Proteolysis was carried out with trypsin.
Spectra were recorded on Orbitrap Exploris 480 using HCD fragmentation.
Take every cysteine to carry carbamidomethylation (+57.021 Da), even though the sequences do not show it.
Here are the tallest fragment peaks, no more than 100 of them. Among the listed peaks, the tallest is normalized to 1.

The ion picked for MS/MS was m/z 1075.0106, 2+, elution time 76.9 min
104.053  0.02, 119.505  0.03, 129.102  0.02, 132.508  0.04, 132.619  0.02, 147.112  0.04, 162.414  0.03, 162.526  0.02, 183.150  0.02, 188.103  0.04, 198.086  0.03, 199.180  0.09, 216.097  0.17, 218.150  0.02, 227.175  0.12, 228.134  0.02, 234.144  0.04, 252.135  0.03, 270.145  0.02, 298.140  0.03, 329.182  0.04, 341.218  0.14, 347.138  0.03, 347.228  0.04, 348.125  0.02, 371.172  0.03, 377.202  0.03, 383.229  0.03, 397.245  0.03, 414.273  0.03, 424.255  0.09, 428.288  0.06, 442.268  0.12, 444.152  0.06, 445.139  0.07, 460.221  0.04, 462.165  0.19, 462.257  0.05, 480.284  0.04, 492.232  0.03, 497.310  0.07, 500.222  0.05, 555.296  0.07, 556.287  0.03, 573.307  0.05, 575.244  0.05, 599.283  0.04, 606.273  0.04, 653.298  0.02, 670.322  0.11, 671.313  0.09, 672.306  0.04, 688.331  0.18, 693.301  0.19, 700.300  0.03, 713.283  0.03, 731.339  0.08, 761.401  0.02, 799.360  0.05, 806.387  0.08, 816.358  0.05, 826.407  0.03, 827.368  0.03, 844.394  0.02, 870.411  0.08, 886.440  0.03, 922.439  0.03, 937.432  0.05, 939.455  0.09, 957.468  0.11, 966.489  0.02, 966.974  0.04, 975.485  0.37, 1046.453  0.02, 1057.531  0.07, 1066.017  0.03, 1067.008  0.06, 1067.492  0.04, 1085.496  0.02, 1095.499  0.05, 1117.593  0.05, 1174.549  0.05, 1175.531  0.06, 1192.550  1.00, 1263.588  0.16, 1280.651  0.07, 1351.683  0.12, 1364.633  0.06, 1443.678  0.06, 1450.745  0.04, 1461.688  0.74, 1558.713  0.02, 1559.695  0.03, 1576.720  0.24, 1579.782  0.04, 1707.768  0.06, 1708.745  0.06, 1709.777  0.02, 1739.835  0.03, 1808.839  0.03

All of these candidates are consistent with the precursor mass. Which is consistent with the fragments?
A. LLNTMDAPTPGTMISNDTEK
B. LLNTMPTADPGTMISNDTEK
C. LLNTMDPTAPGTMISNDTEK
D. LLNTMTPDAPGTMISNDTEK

Result: C, LLNTMDPTAPGTMISNDTEK.

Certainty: almost certain
Annotated peaks:
- y11, 1192.550
- y14, 1461.688
- y15, 1576.720
- y6, 693.301
- internal NTMD, 462.165
- b6, 688.331
- internal NT, 216.097
- y12, 1263.588
- b3, 341.218
- b4, 442.268
- b2, 227.175
- b9, 957.468
- b6-H2O, 670.322
- b9-H2O, 939.455
- b6-NH3, 671.313
- a2, 199.180
- b4-H2O, 424.255
- y14^2+, 731.339
- y7, 806.387
- b5-H2O, 555.296
- y14-H2O, 1443.678
- y16, 1707.768
- y13, 1364.633
- y11-NH3, 1175.531
- y11-H2O, 1174.549
- y8, 937.432
- y10, 1095.499
- b5, 573.307
- internal NT-CO, 188.103
- internal LNTM, 460.221
- y1, 147.112
- internal LNT, 329.182
- y5, 606.273
- y3, 377.202
- internal NT-H2O, 198.086
- b8, 886.440
- y4, 492.232
- b5-NH3, 556.287
- a4, 414.273
- precursor-H2O^2+, 1066.017
- y15-NH3, 1559.695
- internal PTA-H2O, 252.135
- internal NTM, 347.138
- internal LN, 228.134
- y1-H2O, 129.102
- internal PTA, 270.145
- y15-H2O, 1558.713
- imm. M, 104.053